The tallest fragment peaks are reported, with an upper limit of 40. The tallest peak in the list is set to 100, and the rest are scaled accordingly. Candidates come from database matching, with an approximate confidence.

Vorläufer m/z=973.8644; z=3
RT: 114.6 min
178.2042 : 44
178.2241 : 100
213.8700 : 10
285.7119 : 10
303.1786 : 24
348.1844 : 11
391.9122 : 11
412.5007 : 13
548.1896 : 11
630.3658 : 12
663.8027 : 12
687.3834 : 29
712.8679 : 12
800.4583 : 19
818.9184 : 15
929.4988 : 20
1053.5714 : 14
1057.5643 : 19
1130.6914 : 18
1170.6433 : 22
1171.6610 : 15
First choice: AVDSPNIK(gg)AVDEAVILLQEIGVLDQR (fairly confident)
PTMs: a diglycine remnant of ubiquitin on K8 | Formula: C127H215N35O43 | Calculated monoisotopic mass: 2918.5713 Da | Precursor error: +0.0 ppm | Protein: ATP-dependent RNA helicase DHX30 (DHX30, Q7L2E3) | Position in protein: 839-864 | Measured neutral mass: 2918.571 Da | Order not fixed by the main ion series: A1-A13, V14-I15, V22-D24, Q25-R26
Annotated peaks:
303.1786 → y2
630.3658 → y5
687.3834 → y6
800.4583 → y7
929.4988 → y8
1057.5643 → y9
1170.6433 → y10
712.8679 → b13++
818.9184 → b15++

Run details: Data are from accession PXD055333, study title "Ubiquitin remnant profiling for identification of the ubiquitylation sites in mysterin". The sample material stems from Homo sapiens. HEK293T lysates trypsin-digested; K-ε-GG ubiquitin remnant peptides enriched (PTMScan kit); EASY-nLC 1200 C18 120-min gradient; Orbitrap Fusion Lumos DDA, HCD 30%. Conditions of this sample: strain: HEK293T; material: cells; genotype: mysterin RING finger mutant (H4014N) overexpression; extract: K-ε-GG ubiquitin remnant peptide enrichment. Proteins were digested with trypsin. Instrument: Orbitrap Fusion Lumos (fragmentation by HCD).